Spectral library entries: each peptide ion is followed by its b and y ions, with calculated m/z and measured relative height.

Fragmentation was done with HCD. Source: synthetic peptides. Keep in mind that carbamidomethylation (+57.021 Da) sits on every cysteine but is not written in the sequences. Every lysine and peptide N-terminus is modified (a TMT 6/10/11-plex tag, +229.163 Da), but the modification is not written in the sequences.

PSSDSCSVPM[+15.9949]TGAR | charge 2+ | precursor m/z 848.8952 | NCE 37
1081.476 / 13% y10
1049.477 / 87% b8
950.409 / 83% b7
863.377 / 22% b6
747.382 / 4% y7
703.346 / 13% b5
648.313 / 13% y6
616.314 / 100% b4
501.287 / 13% b3
414.255 / 22% b2
404.225 / 22% y4
303.178 / 43% y3
246.156 / 4% y2
175.119 / 48% y1

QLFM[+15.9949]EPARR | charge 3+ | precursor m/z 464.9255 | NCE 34
894.459 / 2% b5
765.417 / 4% b4
628.353 / 4% y5
618.381 / 26% b3
609.829 / 4% b8(2+)
518.274 / 2% y8(2+)
499.310 / 23% y4
471.313 / 56% b2
402.257 / 4% y3
358.229 / 28% b1
314.680 / 5% y5(2+)
250.159 / 100% y4(2+)
175.119 / 30% y1
120.081 / 32% imm F

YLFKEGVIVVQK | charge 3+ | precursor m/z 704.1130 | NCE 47
815.555 / 21% y5
754.468 / 16% b9(2+)
704.934 / 24% b8(2+)
702.471 / 28% y4
653.386 / 42% b3
648.392 / 100% b7(2+)
603.403 / 40% y3
598.858 / 92% b6(2+)
570.347 / 31% b5(2+)
506.318 / 62% b2
505.826 / 22% b4(2+)
504.334 / 55% y2
393.234 / 98% b1
376.276 / 88% y1

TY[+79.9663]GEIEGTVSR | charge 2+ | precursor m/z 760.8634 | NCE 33
1346.608 / 8% b10
1259.576 / 3% b9
1190.509 / 9% y10
1160.507 / 4% b8
1059.460 / 9% b7
1002.438 / 39% b6
947.479 / 9% y9
890.458 / 2% y8
873.396 / 29% b5
648.331 / 23% y6
631.269 / 7% b3
574.248 / 9% b2
519.289 / 100% y5
462.267 / 10% y4
361.219 / 14% y3
331.218 / 28% b1
262.151 / 27% y2
175.119 / 60% y1

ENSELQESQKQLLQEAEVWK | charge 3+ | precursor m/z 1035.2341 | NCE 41
1344.772 / 3% y9
1274.606 / 8% b9
1231.688 / 6% y8
1222.140 / 3% b17(2+)
1157.618 / 3% b16(2+)
1146.548 / 8% b8
1122.100 / 4% b15(2+)
1118.604 / 9% y7
1059.516 / 17% b7
1057.578 / 6% b14(2+)
993.549 / 12% b13(2+)
990.546 / 11% y6
937.007 / 14% b12(2+)
930.473 / 24% b6
880.465 / 33% b11(2+)
861.503 / 19% y5
816.436 / 23% b10(2+)
802.414 / 41% b5
790.466 / 12% y4
689.330 / 66% b4
661.423 / 24% y3
562.355 / 82% y2
560.288 / 21% b3
473.256 / 27% b2
376.276 / 100% y1
359.213 / 49% b1
331.215 / 37% y3(2+)

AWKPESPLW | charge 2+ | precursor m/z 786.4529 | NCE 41
1157.672 / 8% b6
1085.619 / 9% y7
1070.640 / 18% b5
844.545 / 51% b3
728.361 / 8% y6
684.408 / 10% b8(2+)
627.866 / 11% b7(2+)
579.340 / 67% b6(2+)
535.824 / 100% b5(2+)
502.266 / 8% y4
487.287 / 65% b2
415.234 / 19% y3
318.181 / 21% y2
301.207 / 86% b1
205.097 / 18% y1

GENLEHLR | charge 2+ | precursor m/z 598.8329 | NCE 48
909.463 / 2% b6
781.432 / 5% y6
772.404 / 59% b5
667.389 / 4% y5
643.361 / 53% b4
554.305 / 4% y4
530.277 / 100% b3
455.235 / 5% b6(2+)
425.262 / 33% y3
416.234 / 31% b2
391.219 / 2% y6(2+)
288.203 / 17% y2
287.192 / 13% b1
175.119 / 86% y1

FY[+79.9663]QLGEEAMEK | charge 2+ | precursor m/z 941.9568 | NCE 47
1247.555 / 3% b8
1176.518 / 5% b7
1047.475 / 12% b6
1022.503 / 5% y7
965.481 / 4% y6
918.432 / 10% b5
861.411 / 14% b4
836.439 / 8% y5
748.327 / 47% b3
707.396 / 15% y4
636.359 / 16% y3
620.268 / 49% b2
505.318 / 23% y2
377.239 / 100% b1
376.276 / 56% y1

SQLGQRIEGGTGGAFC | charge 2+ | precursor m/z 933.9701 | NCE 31
1688.892 / 3% b15
1550.738 / 8% y15
1541.823 / 9% b14
1470.786 / 3% b13
1422.679 / 9% y14
1413.765 / 3% b12
1356.743 / 3% b11
1309.595 / 20% y13
1255.696 / 3% b10
1252.574 / 3% y12
1198.674 / 5% b9
1141.653 / 19% b8
1012.610 / 4% b7
968.414 / 2% y10
899.526 / 6% b6
855.330 / 2% y9
844.950 / 100% b15(2+)
771.415 / 75% b14(2+)
743.425 / 6% b5
735.897 / 24% b13(2+)
726.288 / 11% y8
707.386 / 9% b12(2+)
678.875 / 10% b11(2+)
669.266 / 2% y7
628.351 / 3% b10(2+)
615.366 / 4% b4
612.245 / 2% y6
599.841 / 3% b9(2+)
571.330 / 30% b8(2+)
558.345 / 14% b3
511.197 / 4% y5
454.175 / 1% y4
445.261 / 14% b2
397.154 / 2% y3
326.117 / 29% y2
317.202 / 13% b1
179.048 / 29% y1